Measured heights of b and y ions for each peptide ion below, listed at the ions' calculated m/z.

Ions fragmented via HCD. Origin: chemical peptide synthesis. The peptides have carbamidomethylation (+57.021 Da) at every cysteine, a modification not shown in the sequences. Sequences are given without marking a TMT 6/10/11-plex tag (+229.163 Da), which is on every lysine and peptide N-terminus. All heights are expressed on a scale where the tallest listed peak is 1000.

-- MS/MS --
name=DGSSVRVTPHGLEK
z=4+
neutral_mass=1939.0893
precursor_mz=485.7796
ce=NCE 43
Peak m/z,Rel. Int.,label
345.197,70,b1
376.276,340,y1
402.219,90,b2
406.745,40,y5(2+)
416.230,480,b6(2+)
422.565,70,b10(3+)
441.572,30,b11(3+)
455.271,10,y6(2+)
465.764,220,b7(2+)
489.251,90,b3
505.318,400,y2
516.288,1000,b8(2+)
564.814,60,b9(2+)
576.283,130,b4
618.402,90,y3
633.344,40,b10(2+)
661.854,40,b11(2+)
675.424,220,y4
812.483,20,y5
831.452,10,b6

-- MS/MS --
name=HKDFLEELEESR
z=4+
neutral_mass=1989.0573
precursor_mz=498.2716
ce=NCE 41
Peak m/z,Rel. Int.,label
175.119,100,y1
184.118,30,b1(2+)
262.151,180,y2
280.509,150,b3(3+)
329.532,10,b4(3+)
362.747,50,b2(2+)
367.229,30,b1
391.194,120,y3
420.261,1000,b3(2+)
493.795,390,b4(2+)
520.236,220,y4
550.337,160,b5(2+)
614.858,200,b6(2+)
633.320,110,y5
679.379,70,b7(2+)
762.363,60,y6
891.405,30,y7

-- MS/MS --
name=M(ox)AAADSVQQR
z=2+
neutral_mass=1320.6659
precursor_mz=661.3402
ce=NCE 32
Peak m/z,Rel. Int.,label
175.119,250,y1
377.206,125,b1
617.337,1000,y5
705.344,250,b5
874.438,125,y8
945.475,250,y9

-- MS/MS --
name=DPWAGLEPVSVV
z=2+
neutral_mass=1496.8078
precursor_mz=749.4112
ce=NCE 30
Peak m/z,Rel. Int.,label
217.155,50,y2
304.187,30,y3
345.197,60,b1
500.308,190,y5
628.329,100,b3
629.350,30,y6
699.366,130,b4
756.388,170,b5
869.472,230,b6
998.514,1000,b7
1194.636,100,b9
1281.668,40,b10

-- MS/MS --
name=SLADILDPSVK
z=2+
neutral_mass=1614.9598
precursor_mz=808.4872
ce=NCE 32
Peak m/z,Rel. Int.,label
317.202,80,b1
376.276,150,y1
430.286,80,b2
475.344,40,y2
501.323,70,b3
562.376,30,y3
616.350,340,b4
659.429,1000,y4
729.434,130,b5
774.456,90,y5
842.518,100,b6
887.540,70,y6
957.545,660,b7
1000.624,90,y7
1115.651,40,y8
1141.630,20,b9
1186.688,30,y9
1240.699,20,b10
1299.772,20,y10

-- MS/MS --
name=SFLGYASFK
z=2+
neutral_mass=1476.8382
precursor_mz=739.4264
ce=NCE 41
Peak m/z,Rel. Int.,label
317.202,1000,b1
376.276,620,y1
464.271,990,b2
523.344,350,y2
577.355,470,b3
610.376,480,y3
634.376,700,b4
681.413,360,y4
797.440,450,b5
844.477,140,y5
868.477,280,b6
901.498,370,y6
955.509,150,b7
1014.582,140,y7
1102.577,30,b8
1161.651,70,y8

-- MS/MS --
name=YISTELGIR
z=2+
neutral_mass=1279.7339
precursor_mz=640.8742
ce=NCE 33
Peak m/z,Rel. Int.,label
175.119,980,y1
288.203,30,y2
345.224,80,y3
393.234,680,b1
458.309,1000,y4
506.318,320,b2
587.351,60,y5
593.350,150,b3
688.399,110,y6
694.397,170,b4
775.431,390,y7
823.440,860,b5
888.515,500,y8
936.524,190,b6
993.545,520,b7
1106.630,150,b8

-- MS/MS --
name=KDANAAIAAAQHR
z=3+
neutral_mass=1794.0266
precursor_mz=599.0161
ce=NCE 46
Peak m/z,Rel. Int.,label
175.119,1000,y1
294.218,60,b1(2+)
312.178,110,y2
351.731,980,b2(2+)
387.250,170,b3(2+)
444.271,930,b4(2+)
479.790,650,b5(2+)
511.274,120,y4
515.308,820,b6(2+)
571.850,310,b7(2+)
582.311,160,y5
607.369,330,b8(2+)
642.887,80,b9(2+)
653.348,330,y6
702.455,70,b2
766.432,200,y7
837.469,100,y8
887.535,60,b4
958.572,70,b5
1022.549,70,y10
1029.609,70,b6
1093.586,160,y11

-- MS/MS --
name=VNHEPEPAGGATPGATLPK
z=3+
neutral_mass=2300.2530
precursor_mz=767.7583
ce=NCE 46
Peak m/z,Rel. Int.,label
237.168,20,y2(2+)
290.674,130,b3(2+)
329.239,160,b1
355.195,180,b4(2+)
376.276,240,y1
403.722,120,b5(2+)
443.282,440,b2
468.243,130,b6(2+)
473.328,1000,y2
516.769,30,b7(2+)
580.340,340,b3
580.799,10,b9(2+)
586.413,60,y3
609.309,20,b10(2+)
687.460,40,y4
709.383,400,b4
758.497,20,y5
806.436,30,b5
815.519,30,y6
912.572,40,y7
935.478,80,b6

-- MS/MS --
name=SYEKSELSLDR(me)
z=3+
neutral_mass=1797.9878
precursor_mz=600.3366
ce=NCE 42
Peak m/z,Rel. Int.,label
189.135,1000,y1
304.162,30,y2
317.202,130,b1
417.246,20,y3
480.266,60,b2
483.787,70,b4(2+)
504.278,70,y4
527.303,80,b5(2+)
591.824,310,b6(2+)
595.851,60,y8(2+)
609.308,100,b3
617.362,140,y5
648.366,120,b7(2+)
660.372,20,y9(2+)
691.882,160,b8(2+)
741.904,50,y10(2+)
746.404,30,y6
748.424,20,b9(2+)
805.938,150,b10(2+)
833.436,90,y7

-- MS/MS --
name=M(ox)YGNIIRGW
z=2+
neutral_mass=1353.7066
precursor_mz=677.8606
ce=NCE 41
Peak m/z,Rel. Int.,label
205.097,260,y1
262.119,340,y2
377.206,160,b1
418.220,340,y3
531.304,260,y4
540.269,120,b2
597.290,100,b3
644.388,160,y5
711.333,640,b4
758.431,180,y6
815.452,560,y7
824.417,200,b5
978.516,1000,y8